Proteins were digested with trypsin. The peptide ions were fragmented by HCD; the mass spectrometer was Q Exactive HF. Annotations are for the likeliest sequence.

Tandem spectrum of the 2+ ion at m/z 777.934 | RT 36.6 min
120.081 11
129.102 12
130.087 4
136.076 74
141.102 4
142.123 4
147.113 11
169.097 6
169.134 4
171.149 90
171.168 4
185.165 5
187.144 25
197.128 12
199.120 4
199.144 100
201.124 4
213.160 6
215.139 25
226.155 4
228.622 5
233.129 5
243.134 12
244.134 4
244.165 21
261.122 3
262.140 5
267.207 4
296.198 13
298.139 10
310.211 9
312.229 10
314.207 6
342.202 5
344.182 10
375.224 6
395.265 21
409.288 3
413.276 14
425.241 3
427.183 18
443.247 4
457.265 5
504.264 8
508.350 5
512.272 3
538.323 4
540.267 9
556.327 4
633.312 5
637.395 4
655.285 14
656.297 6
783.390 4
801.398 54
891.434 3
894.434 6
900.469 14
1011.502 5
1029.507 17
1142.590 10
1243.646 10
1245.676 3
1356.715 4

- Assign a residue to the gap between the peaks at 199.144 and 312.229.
  The separation is 113.085, consistent with leucine or isoleucine (L/I) at residue mass 113.084.

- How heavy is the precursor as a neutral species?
  That works out to 1553.853 Da: (m/z − 1.00728) × 2.

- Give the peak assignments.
  199.144  b2
171.149  a2
801.398  y7
215.139  LT internal
187.144  LT-CO internal
395.265  b4-H2O
427.183  PAEE internal
1029.507  y9
413.276  b4
900.469  y8
296.198  VLT-H2O internal
197.128  VP internal
129.102  y1-H2O
243.134  IE internal
147.113  y1
312.229  b3
344.182  TIE internal
1142.590  y10
298.139  PAE internal
1243.646  y11
540.267  PAEEL internal
504.264  y4
213.160  VL internal
314.207  VLT internal
169.097  PA internal
375.224  y3
342.202  IEV internal
457.265  LTIE internal
1011.502  y9-H2O
633.312  y5
185.165  VL-CO internal
508.350  b5-H2O
262.140  y2
130.087  y1-NH3
443.247  TIEV internal
1356.715  y12
783.390  y7-H2O
637.395  b6-H2O
141.102  PA-CO internal
169.134  VP-CO internal

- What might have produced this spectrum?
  {"VVLTIEVPAEELDK": 0.99}

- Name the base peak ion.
  m/z 199.144 is identified as b2, representing the first 2 residues (VV), charge 1+.

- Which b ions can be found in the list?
  b2, b3 and b4.

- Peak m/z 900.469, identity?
  You are looking at y8 at m/z 900.469, which corresponds to the last 8 residues (VPAEELDK), charge 1+.